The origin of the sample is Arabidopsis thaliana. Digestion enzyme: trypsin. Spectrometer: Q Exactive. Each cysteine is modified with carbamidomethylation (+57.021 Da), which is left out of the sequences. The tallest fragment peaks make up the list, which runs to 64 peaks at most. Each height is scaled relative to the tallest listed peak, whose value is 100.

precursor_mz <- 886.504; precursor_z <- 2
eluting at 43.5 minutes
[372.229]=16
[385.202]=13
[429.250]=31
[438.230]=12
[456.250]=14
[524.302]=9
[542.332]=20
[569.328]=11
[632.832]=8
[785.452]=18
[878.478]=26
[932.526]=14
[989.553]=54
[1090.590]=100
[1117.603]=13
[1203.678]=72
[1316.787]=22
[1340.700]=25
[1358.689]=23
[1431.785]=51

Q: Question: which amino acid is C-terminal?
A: Lysine (K)

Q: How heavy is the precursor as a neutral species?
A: Computed: 1770.993 Da. Method: (m/z − 1.00728) × 2.

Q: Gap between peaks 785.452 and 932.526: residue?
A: The match is phenylalanine (F): gap 147.074, residue mass 147.068.

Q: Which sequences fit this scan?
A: AIGVDILTGFGSVLGPQK
Certainty: 99%

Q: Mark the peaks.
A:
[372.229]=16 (y3)
[385.202]=13 (unassigned)
[429.250]=31 (y4)
[438.230]=12 (b5-H2O)
[456.250]=14 (b5)
[524.302]=9 (unassigned)
[542.332]=20 (y5)
[569.328]=11 (b6)
[632.832]=8 (unassigned)
[785.452]=18 (y8)
[878.478]=26 (unassigned)
[932.526]=14 (y9)
[989.553]=54 (y10)
[1090.590]=100 (y11)
[1117.603]=13 (unassigned)
[1203.678]=72 (y12)
[1316.787]=22 (unassigned)
[1340.700]=25 (unassigned)
[1358.689]=23 (unassigned)
[1431.785]=51 (y14)